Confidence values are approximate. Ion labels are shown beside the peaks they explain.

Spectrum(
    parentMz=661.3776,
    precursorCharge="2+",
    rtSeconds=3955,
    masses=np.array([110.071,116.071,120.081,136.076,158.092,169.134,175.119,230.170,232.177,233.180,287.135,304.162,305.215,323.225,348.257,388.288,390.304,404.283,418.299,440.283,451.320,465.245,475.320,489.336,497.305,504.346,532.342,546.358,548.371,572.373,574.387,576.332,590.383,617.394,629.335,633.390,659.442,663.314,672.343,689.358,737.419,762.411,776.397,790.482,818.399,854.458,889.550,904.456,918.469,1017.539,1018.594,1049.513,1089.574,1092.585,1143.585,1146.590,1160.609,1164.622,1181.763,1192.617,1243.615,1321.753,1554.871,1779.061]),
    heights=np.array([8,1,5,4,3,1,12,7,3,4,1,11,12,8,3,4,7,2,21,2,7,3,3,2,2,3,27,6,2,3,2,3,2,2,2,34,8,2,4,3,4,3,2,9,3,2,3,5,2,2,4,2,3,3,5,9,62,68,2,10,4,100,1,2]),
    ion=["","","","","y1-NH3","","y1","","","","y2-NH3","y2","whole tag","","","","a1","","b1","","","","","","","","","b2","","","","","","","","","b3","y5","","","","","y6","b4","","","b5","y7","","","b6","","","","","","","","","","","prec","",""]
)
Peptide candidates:
#1 (tmtpro)-LQLMVEER (confidence 99%)
Elemental formula: C51[13C]7H101N13[15N]2O17S; Calculated monoisotopic mass: 1320.7396 Da; Precursor error: +0.8 ppm; Intensity explained: 38%; Bonds covered: 7 of 7; Source protein: GRIP and coiled-coil domain-containing protein 2 (Gcc2, D3ZZL9); Species: Rattus norvegicus; Order not fixed by the main ion series: none

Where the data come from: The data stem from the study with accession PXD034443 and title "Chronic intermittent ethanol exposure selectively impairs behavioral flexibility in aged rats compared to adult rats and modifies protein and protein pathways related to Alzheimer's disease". Source species: Rattus norvegicus. Experimental condition: material: hippocampus; time: aged (70 weeks old at start); tmt mix: ethanol gavage and water gavage rats; fraction: 4. Cleaved with trypsin. Run on Q Exactive HF.